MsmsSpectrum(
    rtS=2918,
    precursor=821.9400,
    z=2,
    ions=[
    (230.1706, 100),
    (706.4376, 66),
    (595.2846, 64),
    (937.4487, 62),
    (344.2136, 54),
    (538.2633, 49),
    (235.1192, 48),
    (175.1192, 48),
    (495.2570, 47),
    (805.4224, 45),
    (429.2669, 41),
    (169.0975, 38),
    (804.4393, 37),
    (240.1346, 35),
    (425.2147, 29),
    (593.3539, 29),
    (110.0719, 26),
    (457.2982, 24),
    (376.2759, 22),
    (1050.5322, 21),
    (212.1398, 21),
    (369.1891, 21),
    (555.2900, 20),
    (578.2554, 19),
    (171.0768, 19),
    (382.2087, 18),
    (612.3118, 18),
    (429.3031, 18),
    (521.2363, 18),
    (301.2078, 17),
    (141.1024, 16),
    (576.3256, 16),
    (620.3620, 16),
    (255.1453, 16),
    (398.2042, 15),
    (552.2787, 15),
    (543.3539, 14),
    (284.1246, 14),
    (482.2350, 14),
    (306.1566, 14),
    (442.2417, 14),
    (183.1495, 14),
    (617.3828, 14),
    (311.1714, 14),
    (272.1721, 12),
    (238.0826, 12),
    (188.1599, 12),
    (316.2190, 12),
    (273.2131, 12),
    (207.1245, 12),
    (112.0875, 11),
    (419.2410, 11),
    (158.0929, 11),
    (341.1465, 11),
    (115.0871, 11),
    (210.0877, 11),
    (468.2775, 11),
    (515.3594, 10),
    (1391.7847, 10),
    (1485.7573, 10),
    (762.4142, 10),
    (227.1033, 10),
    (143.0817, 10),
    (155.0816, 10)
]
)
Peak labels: y1 175.12; y5 593.35; y6 706.44; b1 344.21; b2 457.30; b3 620.36; b6 937.45; b7 1050.53; y1-NH3 158.09; y5-NH3 576.33; y7-NH3 804.44; a1 316.22; a2 429.30; int PHA 306.16; int IPHA 419.24; imm H 110.07; imm R-NH3 112.09; whole tag 230.17
Matches:
- [+229.1629]-NLYSDDIPHALR	very likely
PTMs: a TMT 6/10/11-plex tag on the N-terminus
Formula: C70[13C]4H116N19[15N]O22
Calculated monoisotopic mass: 1641.8678 Da
Protein match: Eukaryotic translation initiation factor 3 subunit E (Eif3e, P60229)
Location: 60-71
Organism: Mus musculus
Observed mass: 1641.865 Da
Stretches of unproven order: S4-D6, P8-L11

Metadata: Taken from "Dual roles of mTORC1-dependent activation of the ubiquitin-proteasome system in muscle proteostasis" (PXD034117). The sample comes from Mus musculus. Sample details: material: skeletal muscle. Digestion: trypsin. The measurements were made on Q Exactive HF.